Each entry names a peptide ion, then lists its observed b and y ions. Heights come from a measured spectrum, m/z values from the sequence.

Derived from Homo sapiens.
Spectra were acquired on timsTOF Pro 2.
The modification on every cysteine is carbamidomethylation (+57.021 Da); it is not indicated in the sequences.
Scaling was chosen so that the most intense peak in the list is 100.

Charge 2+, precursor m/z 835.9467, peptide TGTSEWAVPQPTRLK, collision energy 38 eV
476.199 32 b5
614.398 41 y5
662.278 95 b6
733.315 41 b7
832.384 53 b8
839.510 69 y7
938.578 100 y8

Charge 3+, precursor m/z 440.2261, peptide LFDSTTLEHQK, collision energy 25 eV
376.187 41 b3
412.230 62 y3
472.246 73 y8++
529.759 50 y9++
541.273 50 y4
603.293 68 y10++
654.357 100 y5
665.314 39 b6
755.405 37 y6
856.452 66 y7
943.484 79 y8
1058.511 31 y9

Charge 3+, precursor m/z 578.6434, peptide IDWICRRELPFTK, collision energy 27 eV
248.160 53 y2
492.282 87 y4
500.761 84 b7++
605.366 38 y5
621.824 79 b9++
734.408 23 y6
743.885 89 b11++
753.406 78 y11++
794.409 100 b12++
810.919 21 y12++
844.413 71 b6

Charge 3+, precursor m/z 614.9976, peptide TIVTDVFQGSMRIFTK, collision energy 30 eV
215.139 26 b2
314.207 29 b3
395.229 9 y3
415.255 13 b4
508.313 12 y4
530.282 9 b5
534.287 22 y9++
607.821 28 y10++
629.350 1 b6
657.355 12 y11++
664.414 9 y5
714.869 51 y12++
765.393 55 y13++
795.455 12 y6
814.927 100 y14++
871.469 11 y15++
882.487 11 y7
939.508 17 y8
1067.567 13 y9
1179.571 7 b11
1214.635 11 y10
1313.703 15 y11
1428.730 15 y12

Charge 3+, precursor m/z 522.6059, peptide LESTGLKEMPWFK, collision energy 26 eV
243.134 19 b2
294.181 32 y2
568.302 52 y9++
577.313 17 y4
618.826 49 y10++
636.818 69 b11++
662.342 100 y11++
708.354 33 y5
726.863 73 y12++
858.457 35 b8
965.491 32 y7
1135.597 28 y9

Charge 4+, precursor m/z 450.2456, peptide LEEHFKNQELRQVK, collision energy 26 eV
507.788 81 y8++
509.235 71 b4
571.836 67 y9++
634.817 80 b10++
643.425 100 y5
645.370 95 y10++
713.899 80 y11++
772.468 43 y6
778.421 54 y12++
784.399 38 b6
900.526 41 y7
1014.569 30 y8
1142.664 57 y9
1155.543 34 b9
1289.732 7 y10

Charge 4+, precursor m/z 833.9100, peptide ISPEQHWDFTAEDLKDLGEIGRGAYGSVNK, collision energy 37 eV
261.156 41 y2
555.277 69 b5
621.283 63 b10++
656.801 83 b11++
667.341 100 y6
692.336 46 b6
710.881 53 y14++
721.323 31 b12++
768.394 53 y15++
832.442 91 y16++
835.378 76 b14++
878.416 55 b7
888.984 69 y17++
946.497 46 y18++
993.442 89 b8
1011.019 96 y19++
1097.061 77 y21++
1106.513 64 b19++
1140.511 61 b9
1163.055 56 b20++
1170.595 61 y22++
1556.665 74 b13